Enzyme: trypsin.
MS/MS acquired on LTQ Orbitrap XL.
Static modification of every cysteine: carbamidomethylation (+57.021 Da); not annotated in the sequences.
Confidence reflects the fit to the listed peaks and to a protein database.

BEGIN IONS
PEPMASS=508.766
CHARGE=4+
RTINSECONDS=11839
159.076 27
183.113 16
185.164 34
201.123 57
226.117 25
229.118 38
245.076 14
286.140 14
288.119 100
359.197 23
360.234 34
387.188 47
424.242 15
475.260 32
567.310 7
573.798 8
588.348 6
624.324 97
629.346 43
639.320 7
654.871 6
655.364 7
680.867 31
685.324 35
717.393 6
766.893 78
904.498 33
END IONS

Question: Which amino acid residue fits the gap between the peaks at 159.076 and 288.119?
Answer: The step is 129.043; glutamate (E) has residue mass 129.043 and matches it.

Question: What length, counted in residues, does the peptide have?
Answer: It contains 17 residues.

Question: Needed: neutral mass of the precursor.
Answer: Multiplying (m/z − 1.00728) by 4 gives a neutral mass of 2031.035 Da.

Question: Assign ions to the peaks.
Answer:
y(4): 629.35
y(6): 904.50
y(9)^2: 624.32
y(10)^2: 680.87
y(12)^2: 766.89
b(2): 159.08
b(3): 288.12
b(4): 387.19
EV-CO internal: 201.12
EV internal: 229.12
DE internal: 245.08
GEV internal: 286.14

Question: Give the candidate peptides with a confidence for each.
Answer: TGEVLGDLDEVFKYYRK (confidence 0.99)

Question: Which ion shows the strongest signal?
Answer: m/z 288.119: b(3), the first 3 residues (TGE), charge 1+.